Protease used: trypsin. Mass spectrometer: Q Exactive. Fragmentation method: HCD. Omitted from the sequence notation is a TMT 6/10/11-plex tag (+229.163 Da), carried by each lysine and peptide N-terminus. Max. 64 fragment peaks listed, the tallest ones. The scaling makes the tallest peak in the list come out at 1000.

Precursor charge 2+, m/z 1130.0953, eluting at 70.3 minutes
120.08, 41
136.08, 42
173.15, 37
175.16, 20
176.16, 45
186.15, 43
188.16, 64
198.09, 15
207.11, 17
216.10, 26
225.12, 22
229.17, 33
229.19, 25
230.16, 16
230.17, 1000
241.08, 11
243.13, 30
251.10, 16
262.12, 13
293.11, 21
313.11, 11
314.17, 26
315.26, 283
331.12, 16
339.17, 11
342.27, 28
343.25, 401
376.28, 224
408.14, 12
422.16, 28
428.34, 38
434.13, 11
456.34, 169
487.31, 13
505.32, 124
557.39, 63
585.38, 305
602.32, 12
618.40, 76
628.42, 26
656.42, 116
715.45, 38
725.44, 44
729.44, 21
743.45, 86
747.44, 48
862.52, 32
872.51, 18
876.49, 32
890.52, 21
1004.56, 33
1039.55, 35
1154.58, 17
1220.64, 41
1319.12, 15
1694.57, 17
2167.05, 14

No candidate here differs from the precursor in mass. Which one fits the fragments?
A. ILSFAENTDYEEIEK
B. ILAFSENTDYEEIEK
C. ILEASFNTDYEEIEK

Choice C (ILEASFNTDYEEIEK).

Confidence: 0.99
Matched peaks: 230.17 is cleaved tag, 343.25 is b1, 585.38 is b3, 315.26 is a1, 376.28 is y1, 456.34 is b2, 505.32 is y2, 656.42 is b4, 743.45 is b5, 618.40 is y3, 557.39 is a3, 747.44 is y4, 725.44 is b5-H2O, 136.08 is imm. Y, 120.08 is imm. F, 1220.64 is b9, 715.45 is a5, 428.34 is a2, 1039.55 is y6, 1004.56 is b7, 862.52 is a6, 876.49 is y5, 243.13 is internal LE, 422.16 is internal YEE, 628.42 is a4, 314.17 is internal LEA, 216.10 is internal NT, 225.12 is internal LE-H2O, 890.52 is b6, 729.44 is y4-H2O, 293.11 is internal YE, 872.51 is b6-H2O, 1154.58 is y7, 331.12 is internal NTD, 198.09 is internal NT-H2O, 262.12 is internal FN, 487.31 is y2-H2O, 313.11 is internal NTD-H2O